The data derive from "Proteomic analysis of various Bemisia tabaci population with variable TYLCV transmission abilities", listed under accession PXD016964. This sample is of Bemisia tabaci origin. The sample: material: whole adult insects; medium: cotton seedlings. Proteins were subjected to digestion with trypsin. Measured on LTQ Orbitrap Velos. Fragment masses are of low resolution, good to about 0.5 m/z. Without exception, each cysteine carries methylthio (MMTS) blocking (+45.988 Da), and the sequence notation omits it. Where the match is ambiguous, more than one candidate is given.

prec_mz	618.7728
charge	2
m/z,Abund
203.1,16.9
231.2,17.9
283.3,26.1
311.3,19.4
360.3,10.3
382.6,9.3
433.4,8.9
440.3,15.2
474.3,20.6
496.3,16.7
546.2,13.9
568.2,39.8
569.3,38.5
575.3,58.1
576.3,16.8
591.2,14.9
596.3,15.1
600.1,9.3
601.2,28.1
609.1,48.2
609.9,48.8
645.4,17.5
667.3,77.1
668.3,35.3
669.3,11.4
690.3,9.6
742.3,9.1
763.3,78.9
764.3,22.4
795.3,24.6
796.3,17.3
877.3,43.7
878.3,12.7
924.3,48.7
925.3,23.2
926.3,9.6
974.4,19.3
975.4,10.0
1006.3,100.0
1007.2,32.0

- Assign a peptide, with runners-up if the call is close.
  VMENPGLCAEK (very high)

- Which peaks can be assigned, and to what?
  * 496.3 = y4
* 609.1 = y5
* 763.3 = y7
* 877.3 = y8
* 1006.3 = y9
* 231.2 = b2
* 360.3 = b3
* 474.3 = b4
* 591.2 = y5-H2O
* 203.1 = a2
* 609.9 = parent-H2O^2
* 764.3 = y7+i
* 878.3 = y8+i
* 1007.2 = y9+i

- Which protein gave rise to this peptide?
  Uncharacterized protein (BEMITA_LOCUS7637, A0A9P0F255), residues 242 to 252.